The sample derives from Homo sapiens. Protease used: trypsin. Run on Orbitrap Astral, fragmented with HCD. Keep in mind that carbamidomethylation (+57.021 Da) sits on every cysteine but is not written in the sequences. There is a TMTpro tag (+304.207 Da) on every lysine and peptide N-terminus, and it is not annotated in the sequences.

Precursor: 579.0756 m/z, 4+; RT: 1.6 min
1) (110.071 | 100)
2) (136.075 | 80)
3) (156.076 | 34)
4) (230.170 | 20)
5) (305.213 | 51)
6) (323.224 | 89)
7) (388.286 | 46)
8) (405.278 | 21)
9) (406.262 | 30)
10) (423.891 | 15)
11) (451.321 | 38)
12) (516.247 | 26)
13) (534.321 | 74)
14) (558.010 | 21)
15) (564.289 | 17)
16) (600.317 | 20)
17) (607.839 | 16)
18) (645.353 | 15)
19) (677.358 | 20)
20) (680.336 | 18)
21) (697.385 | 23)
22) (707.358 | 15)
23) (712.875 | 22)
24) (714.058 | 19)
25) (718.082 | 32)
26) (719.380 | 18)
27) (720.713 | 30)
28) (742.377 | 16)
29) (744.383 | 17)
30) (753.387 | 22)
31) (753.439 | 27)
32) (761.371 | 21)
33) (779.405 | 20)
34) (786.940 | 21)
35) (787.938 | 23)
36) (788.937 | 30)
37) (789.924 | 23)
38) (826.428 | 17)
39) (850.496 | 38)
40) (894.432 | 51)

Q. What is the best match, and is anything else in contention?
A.
1. TCNVDHKPSNTK, 0.99

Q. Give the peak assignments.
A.
m/z 110.071: H immonium
m/z 305.213: intact tag
m/z 406.262: b1
m/z 451.321: y1
m/z 516.247: b6(2+)
m/z 680.336: b3
m/z 753.439: y4
m/z 779.405: b4
m/z 850.496: y5
m/z 894.432: b5